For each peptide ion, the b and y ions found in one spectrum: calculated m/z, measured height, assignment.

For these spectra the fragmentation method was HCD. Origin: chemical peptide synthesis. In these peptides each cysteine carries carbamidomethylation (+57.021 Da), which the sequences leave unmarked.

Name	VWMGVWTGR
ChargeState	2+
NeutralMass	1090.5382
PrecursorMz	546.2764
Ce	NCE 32
175.119/3 "y1"
232.140/2 "y2"
260.137/1 "y4^2"
286.155/37 "b2"
333.188/5 "y3"
403.703/1 "y7^2"
417.195/1 "b3"
474.217/4 "b4"
496.742/1 "y8^2"
519.267/19 "y4"
573.285/1 "b5"
618.336/6 "y5"
675.357/55 "y6"
806.398/100 "y7"
992.477/8 "y8"
END

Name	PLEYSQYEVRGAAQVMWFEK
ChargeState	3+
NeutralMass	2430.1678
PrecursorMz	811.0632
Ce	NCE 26
147.113/16 "y1"
211.144/49 "b2"
276.155/6 "y2"
340.187/27 "b3"
423.224/6 "y3"
503.250/5 "b4"
697.341/4 "b12^2"
711.372/6 "y12^2"
796.889/4 "b14^2"
846.423/12 "b15^2"
857.424/6 "y14^2"
921.454/15 "y15^2"
964.970/36 "y16^2"
1038.508/6 "y8"
1046.501/66 "y17^2"
1111.023/100 "y18^2"
1167.565/33 "y19^2"
END

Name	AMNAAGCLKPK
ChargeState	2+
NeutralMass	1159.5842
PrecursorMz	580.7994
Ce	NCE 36
147.113/40 "y1"
203.085/61 "b2"
244.166/90 "y2"
317.128/81 "b3"
372.261/38 "y3"
388.165/24 "b4"
479.761/5 "y9^2"
485.345/4 "y4"
645.375/8 "y5"
702.397/92 "y6"
773.434/100 "y7"
844.471/48 "y8"
958.514/66 "y9"
END

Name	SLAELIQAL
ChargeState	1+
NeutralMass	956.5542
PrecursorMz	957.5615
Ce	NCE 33
132.102/12 "y1"
201.123/32 "b2"
272.160/43 "b3"
331.198/7 "y3"
401.203/100 "b4"
444.282/3 "y4"
514.287/61 "b5"
627.371/8 "b6"
826.467/4 "b8"
END

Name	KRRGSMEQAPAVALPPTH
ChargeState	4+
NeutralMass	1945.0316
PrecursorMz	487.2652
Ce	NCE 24
156.077/6 "y1"
226.119/12 "y4^2"
257.124/1 "y2"
282.661/2 "y5^2"
348.850/1 "b9^3"
354.177/5 "y3"
367.713/1 "y7^2"
381.201/2 "b10^3"
404.880/3 "b11^3"
437.903/4 "b12^3"
451.230/59 "y4"
451.758/1 "y9^2"
461.582/7 "b13^3"
487.253/100 "b8^2"
522.772/11 "b9^2"
564.314/7 "y5"
606.817/40 "b11^2"
635.351/8 "y6"
656.351/35 "b12^2"
691.870/66 "b13^2"
734.420/2 "y7"
748.412/8 "b14^2"
END

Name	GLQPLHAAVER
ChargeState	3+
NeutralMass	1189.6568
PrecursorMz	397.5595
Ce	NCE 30
171.113/26 "b2"
175.119/19 "y1"
299.171/3 "b3"
304.162/8 "y2"
341.685/100 "y6^2"
398.227/54 "y7^2"
403.230/20 "y3"
446.754/55 "y8^2"
474.267/31 "y4"
545.304/56 "y5"
682.363/30 "y6"
795.447/15 "y7"
END

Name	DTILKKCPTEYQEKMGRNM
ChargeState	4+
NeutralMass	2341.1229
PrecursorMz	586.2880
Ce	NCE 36
150.058/6 "y1"
217.082/69 "b2"
239.116/1 "y4^2"
264.101/4 "y2"
289.139/13 "y7^3"
304.636/4 "y5^2"
330.166/21 "b3"
350.224/1 "b6^2"
368.683/14 "y6^2"
420.202/5 "y3"
430.239/7 "b7^2"
433.205/5 "y7^2"
443.250/5 "b4"
477.224/78 "y4"
495.227/15 "y12^3"
497.234/4 "y8^2"
529.289/2 "b9^2"
548.571/4 "y13^3"
578.766/28 "y9^2"
591.269/17 "y14^3"
593.810/3 "b10^2"
608.264/100 "y5"
622.643/5 "b15^3"
633.967/44 "y15^3"
643.287/16 "y10^2"
671.662/49 "y16^3"
675.342/7 "b11^2"
693.684/2 "b17^3"
693.811/23 "y11^2"
699.440/3 "b6"
709.357/29 "y17^3"
736.359/35 "y6"
739.371/2 "b12^2"
742.337/72 "y12^2"
822.352/35 "y13^2"
859.471/3 "b7"
865.402/23 "y7"
886.400/24 "y14^2"
950.447/9 "y15^2"
993.460/10 "y8"
1006.989/2 "y16^2"
1156.524/7 "y9"
1285.566/2 "y10"
END

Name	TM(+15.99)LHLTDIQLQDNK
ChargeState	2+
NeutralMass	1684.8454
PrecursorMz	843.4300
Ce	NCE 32
147.113/25 "y1"
249.090/45 "b2"
261.156/71 "y2"
362.174/17 "b3"
376.183/49 "y3"
471.242/14 "b8^2"
499.233/43 "b4"
504.241/45 "y4"
612.317/44 "b5"
617.325/55 "y5"
662.846/44 "y11^2"
828.392/67 "b7"
858.468/19 "y7"
941.476/56 "b8"
973.495/20 "y8"
1069.535/53 "b9"
1074.543/100 "y9"
1187.627/60 "y10"
1324.686/23 "y11"
END